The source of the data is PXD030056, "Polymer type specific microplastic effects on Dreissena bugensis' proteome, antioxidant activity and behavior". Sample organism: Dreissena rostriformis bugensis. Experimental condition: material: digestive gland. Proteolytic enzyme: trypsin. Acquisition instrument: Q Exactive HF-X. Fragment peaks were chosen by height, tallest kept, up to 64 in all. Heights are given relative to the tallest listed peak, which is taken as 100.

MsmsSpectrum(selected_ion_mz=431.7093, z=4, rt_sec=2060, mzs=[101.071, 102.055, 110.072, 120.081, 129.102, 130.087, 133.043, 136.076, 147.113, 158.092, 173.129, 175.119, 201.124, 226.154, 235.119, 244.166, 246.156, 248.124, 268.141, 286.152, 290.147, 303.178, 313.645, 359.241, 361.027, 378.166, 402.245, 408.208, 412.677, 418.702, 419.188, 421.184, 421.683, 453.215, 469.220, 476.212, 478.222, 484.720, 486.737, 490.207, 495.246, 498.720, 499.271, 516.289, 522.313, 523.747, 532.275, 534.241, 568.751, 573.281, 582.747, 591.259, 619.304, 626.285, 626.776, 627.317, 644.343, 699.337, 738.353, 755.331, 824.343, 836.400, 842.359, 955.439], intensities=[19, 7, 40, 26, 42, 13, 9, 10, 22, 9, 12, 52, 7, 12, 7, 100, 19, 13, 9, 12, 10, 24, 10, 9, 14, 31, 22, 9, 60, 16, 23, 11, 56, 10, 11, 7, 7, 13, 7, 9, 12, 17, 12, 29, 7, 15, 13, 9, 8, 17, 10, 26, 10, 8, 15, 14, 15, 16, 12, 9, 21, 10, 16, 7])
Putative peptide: QRVDEAHC[+57.0215]ANAIDPK - 99%
Formula: C70H114N24O25S
Mass error: -1.5 ppm
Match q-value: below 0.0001
Source protein: Methyltransferase domain-containing protein (DPMN_097580, A0A9D4LBD6)
Residues: 303-317
Measured neutral mass: 1722.808 Da
Order not fixed by the main ion series: Q1-A6, I12-D13
Interpreted peaks: 147.113 is y1, 244.166 is y2, 699.337 is b6, 836.400 is b7, 418.702 is b7^2+, 498.720 is b8^2+, 534.241 is b9^2+, 591.259 is b10^2+, 626.776 is b11^2+, 129.102 is y1-H2O, 130.087 is y1-NH3, 226.154 is y2-H2O, 268.141 is b2-NH3, 490.207 is b8-NH3^2+, 582.747 is b10-NH3^2+, 101.071 is a1, 102.055 is E immonium, 110.072 is H immonium, 133.043 is C(cam) immonium
Likely interfering peptide: RNHSMESLQQNVQR (4+, m/z 432.46): 175.119 is y1, 303.178 is y2, 402.245 is y3, 408.208 is b3, 516.289 is y4, 626.285 is b5, 644.343 is y5, 842.359 is b7, 955.439 is b8